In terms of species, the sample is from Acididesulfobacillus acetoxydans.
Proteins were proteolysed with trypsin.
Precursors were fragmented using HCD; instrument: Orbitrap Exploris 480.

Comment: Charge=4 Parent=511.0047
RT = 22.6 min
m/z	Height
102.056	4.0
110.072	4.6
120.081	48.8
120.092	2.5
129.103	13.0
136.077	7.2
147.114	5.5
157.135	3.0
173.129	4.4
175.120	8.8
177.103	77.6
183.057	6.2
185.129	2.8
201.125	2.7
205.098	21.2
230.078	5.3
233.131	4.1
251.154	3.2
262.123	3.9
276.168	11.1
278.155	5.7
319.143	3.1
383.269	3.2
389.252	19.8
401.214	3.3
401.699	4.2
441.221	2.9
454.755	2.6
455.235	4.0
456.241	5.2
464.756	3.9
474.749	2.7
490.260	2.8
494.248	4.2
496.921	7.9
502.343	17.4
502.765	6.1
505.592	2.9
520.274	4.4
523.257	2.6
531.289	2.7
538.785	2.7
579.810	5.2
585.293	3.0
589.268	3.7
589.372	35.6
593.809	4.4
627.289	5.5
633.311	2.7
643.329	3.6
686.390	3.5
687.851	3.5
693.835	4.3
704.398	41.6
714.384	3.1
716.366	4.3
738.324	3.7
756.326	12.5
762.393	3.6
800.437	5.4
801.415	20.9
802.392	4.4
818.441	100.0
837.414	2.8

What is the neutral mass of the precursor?
The neutral mass is 2039.990 Da, from (m/z − 1.00728) × 4.

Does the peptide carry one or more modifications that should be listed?
None to report.

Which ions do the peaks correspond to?
147.114 → y_1
278.155 → y_2
441.221 → y_3
627.289 → y_5
756.326 → y_6
251.154 → b_2
523.257 → b_5
456.241 → b_8^2
520.274 → b_9^2
593.809 → b_10^2
643.329 → b_11^2
129.103 → y_1-18
738.324 → y_6-18
585.293 → b_10-17^2
102.056 → imm E
110.072 → imm H
120.081 → imm F
136.077 → imm Y

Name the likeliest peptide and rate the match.
HLSANKPYQFVEGEYMK
P(correct): 0.99
Further peaks fit a co-eluting peptide: GFNDSLLTR (2+), giving y_1 175.120, b_2 205.098, y_2 276.168, b_3 319.143, y_3 389.252, y_4 502.343, y_5 589.372, y_6 704.398, y_7 818.441